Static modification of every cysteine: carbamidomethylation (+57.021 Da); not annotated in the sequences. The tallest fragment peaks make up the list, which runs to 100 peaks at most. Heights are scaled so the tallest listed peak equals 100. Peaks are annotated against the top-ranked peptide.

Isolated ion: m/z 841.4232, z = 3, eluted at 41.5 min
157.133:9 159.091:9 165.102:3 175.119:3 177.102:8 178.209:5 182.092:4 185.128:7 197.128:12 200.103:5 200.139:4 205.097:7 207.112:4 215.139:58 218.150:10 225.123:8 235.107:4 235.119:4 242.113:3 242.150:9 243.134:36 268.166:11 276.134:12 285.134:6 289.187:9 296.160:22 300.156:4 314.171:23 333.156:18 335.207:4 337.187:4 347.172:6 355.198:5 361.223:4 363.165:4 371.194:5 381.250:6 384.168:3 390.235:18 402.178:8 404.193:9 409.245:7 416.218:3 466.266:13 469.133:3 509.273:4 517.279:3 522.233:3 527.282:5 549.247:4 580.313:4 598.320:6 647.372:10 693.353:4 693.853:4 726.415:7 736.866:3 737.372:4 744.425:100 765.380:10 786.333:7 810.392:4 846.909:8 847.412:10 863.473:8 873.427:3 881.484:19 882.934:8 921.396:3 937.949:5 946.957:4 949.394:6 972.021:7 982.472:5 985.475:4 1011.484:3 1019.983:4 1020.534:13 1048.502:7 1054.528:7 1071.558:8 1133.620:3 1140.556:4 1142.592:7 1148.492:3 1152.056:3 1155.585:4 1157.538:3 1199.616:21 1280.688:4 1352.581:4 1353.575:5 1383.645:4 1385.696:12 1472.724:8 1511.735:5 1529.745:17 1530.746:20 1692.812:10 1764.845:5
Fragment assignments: 218.15 is y2 +AK, 289.19 is y3 +A, 390.24 is y4 +T, 647.37 is y7 +GSI, 744.43 is y8 +P, 881.48 is y9 +H, 1071.56 is y10 +W[Trp->Kynurenin], 1142.59 is y11 +A, 1199.62 is y12 +G, 1385.70 is y13 +W, 693.35 is y13++, 1472.72 is y14 +S, 736.87 is y14++, 1529.75 is y15 +G, 765.38 is y15++, 1692.81 is y16 +Y, 846.91 is y16++, 1019.98 is y19++ +FQA, 1048.50 is y20++ +G, 1140.56 is y22++ +AL, 243.13 is b2 +EI, 314.17 is b3 +A, 200.14 is y2-H2O, 726.42 is y8-H2O, 863.47 is y9-H2O, 1054.53 is y10-NH3, 527.28 is y10-H2O++, 1511.74 is y15-H2O, 873.43 is y17-H2O++, 937.95 is y18-NH3++, 1011.48 is y19-NH3++, 225.12 is b2-H2O, 296.16 is b3-H2O, 409.25 is b4-H2O, 466.27 is b5-H2O, 215.14 is a2, 157.13 is int(IA-CO), 177.10 is int(GF-CO), 185.13 is int(IA), 200.10 is int(QA), 205.10 is int(GF), 207.11 is int(AY-CO), 235.11 is int(AY), 235.12 is int(HP), 242.11 is int(PGS), 242.15 is int(ALG), 276.13 is int(FQ), 333.16 is int(GFQ), 347.17 is int(FQA), 355.20 is int(PGSI), 363.17 is int(QAY), 402.18 is int(SWGA), 404.19 is int(GFQA), 159.09 is imm W, 693.85 is y13++ 13C, 737.37 is y14++ 13C, 847.41 is y16++ 13C, 1530.75 is y15 13C
Potential peptides:
1) EIALGFQAYGSWGAW[Trp->Kynurenin]HPGSITAAK 90%
Modified residues: oxidation to kynurenine on W15
Formula: C117H168N30O33
Precursor error: +3.5 ppm
Intensity explained: 77%
Cleavages seen: 17 of 23
Taxon: Flavobacterium johnsoniae

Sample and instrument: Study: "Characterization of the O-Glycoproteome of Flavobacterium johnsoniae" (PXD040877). Organism of origin: Flavobacterium johnsoniae UW101. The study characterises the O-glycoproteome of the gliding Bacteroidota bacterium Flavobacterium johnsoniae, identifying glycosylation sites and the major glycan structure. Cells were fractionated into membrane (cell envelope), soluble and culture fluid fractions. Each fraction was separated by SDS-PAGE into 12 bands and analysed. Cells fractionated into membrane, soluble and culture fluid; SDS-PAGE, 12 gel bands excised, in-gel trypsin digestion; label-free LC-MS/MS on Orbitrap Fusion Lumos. Conditions of this sample: strain: UW101; extract: SDS-PAGE gel bands, trypsin digest. Protease for the digest: trypsin. Tandem mass spectra were obtained on Orbitrap Fusion Lumos.